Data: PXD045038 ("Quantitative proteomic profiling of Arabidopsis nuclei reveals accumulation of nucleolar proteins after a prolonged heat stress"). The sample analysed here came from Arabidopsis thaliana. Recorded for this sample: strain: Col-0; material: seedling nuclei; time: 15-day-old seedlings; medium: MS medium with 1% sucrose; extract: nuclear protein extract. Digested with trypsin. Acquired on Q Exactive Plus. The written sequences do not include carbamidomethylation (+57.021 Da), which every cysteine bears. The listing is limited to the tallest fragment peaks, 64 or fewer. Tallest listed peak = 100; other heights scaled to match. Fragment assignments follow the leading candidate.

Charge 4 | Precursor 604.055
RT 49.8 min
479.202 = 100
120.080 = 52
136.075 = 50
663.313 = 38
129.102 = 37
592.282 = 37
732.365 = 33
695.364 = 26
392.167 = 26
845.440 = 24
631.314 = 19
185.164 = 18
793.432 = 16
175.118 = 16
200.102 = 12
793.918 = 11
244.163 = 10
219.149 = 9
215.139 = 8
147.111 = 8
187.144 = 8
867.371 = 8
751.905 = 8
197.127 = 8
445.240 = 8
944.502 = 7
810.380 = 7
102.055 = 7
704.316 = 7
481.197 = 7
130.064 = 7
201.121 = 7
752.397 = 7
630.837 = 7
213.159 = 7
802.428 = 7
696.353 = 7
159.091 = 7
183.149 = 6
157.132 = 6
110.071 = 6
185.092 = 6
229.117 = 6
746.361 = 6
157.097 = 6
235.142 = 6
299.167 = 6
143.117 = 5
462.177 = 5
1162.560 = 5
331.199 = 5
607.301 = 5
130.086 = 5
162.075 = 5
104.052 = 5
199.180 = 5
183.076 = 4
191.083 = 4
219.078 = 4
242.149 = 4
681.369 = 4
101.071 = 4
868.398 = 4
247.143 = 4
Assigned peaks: 101.071: immonium Q | 102.055: immonium E | 104.052: immonium M | 120.080: immonium F | 175.118: y1 | 185.164: VL-CO internal | 187.144: LT-CO internal | 191.083: M(+15.99)A-CO internal | 197.127: LT-H2O internal | 201.121: LS internal | 213.159: VL internal | 215.139: LT internal | 219.078: M(+15.99)A internal | 242.149: LQ internal | 392.167: y3 | 462.177: y4-NH3 | 479.202: y4 | 592.282: y5 | 630.837: b10 2+ | 663.313: y6 | 695.364: b11 2+ | 746.361: y7-CH4SO | 751.905: b12 2+ | 793.432: b13-H2O 2+ | 793.918: b13-NH3 2+ | 802.428: b13 2+
Suggested sequence: KVLQMLRDEFELTM(+15.99)ALSGCR
Probability correct: 90%
Competing matches: n/a
PTMs: oxidation on M14; Intensity explained: 54%; Backbone bonds with an ion: 9 of 19; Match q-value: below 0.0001; Precursor neutral mass: 2412.191 Da; Residues whose order the peaks leave open: K1-F10, G18-C19